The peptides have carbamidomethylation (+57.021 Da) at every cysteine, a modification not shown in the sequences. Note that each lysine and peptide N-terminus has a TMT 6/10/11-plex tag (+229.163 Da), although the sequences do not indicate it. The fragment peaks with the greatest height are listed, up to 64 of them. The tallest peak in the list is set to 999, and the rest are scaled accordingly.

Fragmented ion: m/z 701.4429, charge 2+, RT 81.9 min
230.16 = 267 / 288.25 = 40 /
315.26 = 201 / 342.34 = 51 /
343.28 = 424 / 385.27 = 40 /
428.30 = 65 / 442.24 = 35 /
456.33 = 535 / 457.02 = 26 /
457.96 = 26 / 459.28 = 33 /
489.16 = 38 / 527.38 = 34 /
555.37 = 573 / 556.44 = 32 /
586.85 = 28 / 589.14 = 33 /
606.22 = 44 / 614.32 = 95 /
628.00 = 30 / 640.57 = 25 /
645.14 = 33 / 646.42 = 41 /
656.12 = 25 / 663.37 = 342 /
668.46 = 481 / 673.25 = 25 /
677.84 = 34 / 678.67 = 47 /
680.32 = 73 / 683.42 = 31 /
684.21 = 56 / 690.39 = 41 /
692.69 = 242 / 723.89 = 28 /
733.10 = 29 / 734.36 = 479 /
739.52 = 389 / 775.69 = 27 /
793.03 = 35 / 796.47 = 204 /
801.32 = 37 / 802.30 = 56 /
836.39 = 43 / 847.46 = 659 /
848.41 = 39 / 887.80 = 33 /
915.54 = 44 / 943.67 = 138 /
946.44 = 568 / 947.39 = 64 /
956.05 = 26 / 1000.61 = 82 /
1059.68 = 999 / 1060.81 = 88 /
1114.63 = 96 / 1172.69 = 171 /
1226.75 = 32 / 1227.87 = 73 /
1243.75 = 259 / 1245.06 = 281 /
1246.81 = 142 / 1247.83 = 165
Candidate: ILVLAGFGNLR (99%)
Modifications: only the fixed ones
Calculated monoisotopic mass: 1400.8707 Da
Error: +0.4 ppm
Bond coverage: 10 of 10
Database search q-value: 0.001
Neutral mass: 1400.871 Da
Cleavage: one end was not made by the enzyme
Order not fixed by the main ion series: none
What each peak is:
mz,ion
288.25,y2
459.28,y4
663.37,y6
734.36,y7
847.46,y8
946.44,y9
1059.68,y10
343.28,b1
456.33,b2
555.37,b3
668.46,b4
739.52,b5
796.47,b6
943.67,b7
1000.61,b8
1114.63,b9
1227.87,b10
385.27,y3-NH3
442.24,y4-NH3
315.26,a1
428.30,a2
527.38,a3
640.57,a4
692.69,precursor-H2O^2+
556.44,b3 M+1
848.41,y8 M+1
947.39,y9 M+1
1060.81,y10 M+1

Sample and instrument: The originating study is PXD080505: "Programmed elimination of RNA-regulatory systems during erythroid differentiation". The study's record names Homo sapiens and Mus musculus. Recorded for this sample: material: sorted blood reticulocytes; method: TMT multiplexed, SPS-MS3 with FAIMS; fraction: BPRP fraction 07. Digestion protease: trypsin. Fragmentation mode: CID. The fragment scans are low resolution (about ±0.5 m/z).